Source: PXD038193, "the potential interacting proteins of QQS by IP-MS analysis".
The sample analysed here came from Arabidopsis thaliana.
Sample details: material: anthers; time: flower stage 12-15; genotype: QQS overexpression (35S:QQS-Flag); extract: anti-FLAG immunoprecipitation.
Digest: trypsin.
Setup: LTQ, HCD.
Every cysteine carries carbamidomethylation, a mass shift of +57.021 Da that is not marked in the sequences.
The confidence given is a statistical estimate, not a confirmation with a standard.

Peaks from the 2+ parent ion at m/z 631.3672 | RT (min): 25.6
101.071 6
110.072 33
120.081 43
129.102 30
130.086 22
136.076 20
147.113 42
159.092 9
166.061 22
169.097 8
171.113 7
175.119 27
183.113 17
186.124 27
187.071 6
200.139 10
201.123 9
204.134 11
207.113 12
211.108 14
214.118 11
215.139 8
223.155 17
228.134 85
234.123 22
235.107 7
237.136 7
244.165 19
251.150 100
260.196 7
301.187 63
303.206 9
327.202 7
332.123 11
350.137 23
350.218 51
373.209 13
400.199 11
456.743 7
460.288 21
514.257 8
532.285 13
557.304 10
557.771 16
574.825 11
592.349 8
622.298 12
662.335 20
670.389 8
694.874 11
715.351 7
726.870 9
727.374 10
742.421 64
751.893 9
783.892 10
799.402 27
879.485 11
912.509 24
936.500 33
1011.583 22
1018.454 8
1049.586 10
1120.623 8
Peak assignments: 147.113 y1, 204.134 y2, 301.187 y3, 557.304 y6, 670.389 y7, 912.509 y9, 1011.583 y10, 574.825 y11^2, 251.150 b2, 350.218 b3, 592.349 b5, 129.102 y1-H2O, 130.086 y1-NH3, 186.124 y2-H2O, 223.155 a2, 101.071 imm(Q), 110.072 imm(H)
Sequence: LHVIELGAQPGK, 99%
Mods: none
Chemical formula: C57H96N16O16
Error: +0.7 ppm
Intensity explained: 39%
Bonds covered: 8 of 11
Precursor neutral mass: 1260.720 Da
Residues the ladder does not order: I4-E5, G7-Q9